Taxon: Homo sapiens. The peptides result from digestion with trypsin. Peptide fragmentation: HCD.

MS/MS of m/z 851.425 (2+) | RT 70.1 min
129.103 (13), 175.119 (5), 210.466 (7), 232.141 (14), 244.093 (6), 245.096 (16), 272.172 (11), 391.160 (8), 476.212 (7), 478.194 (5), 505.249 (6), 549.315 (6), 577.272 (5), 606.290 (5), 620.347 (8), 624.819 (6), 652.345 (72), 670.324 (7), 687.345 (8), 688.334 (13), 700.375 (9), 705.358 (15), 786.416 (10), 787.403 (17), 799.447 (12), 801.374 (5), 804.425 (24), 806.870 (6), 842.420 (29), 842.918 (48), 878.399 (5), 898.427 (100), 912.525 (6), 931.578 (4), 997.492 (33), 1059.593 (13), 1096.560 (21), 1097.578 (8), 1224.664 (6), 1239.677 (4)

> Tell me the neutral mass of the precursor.
First m/z − 1.00728, then × 2: 1700.835 Da.

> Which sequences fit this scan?
QDFSKVVPPLDEDGR (prob. 0.99)

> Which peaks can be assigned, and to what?
898.427 (y8); 842.918 (precursor-NH3++); 997.492 (y9); 842.420 (precursor-H2O++); 804.425 (b7); 1096.560 (y10); 787.403 (y14++); 705.358 (b6); 232.141 (y2); 688.334 (b6-NH3); 786.416 (b7-H2O); 687.345 (b6-H2O); 391.160 (b3); 476.212 (y4); 1224.664 (y11); 244.093 (b2); 478.194 (b4); 606.290 (b5); 801.374 (y7); 175.119 (y1)

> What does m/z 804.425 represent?
Ion: b7. m/z: 804.425. Corresponds to the first 7 residues (QDFSKVV), charge 1+.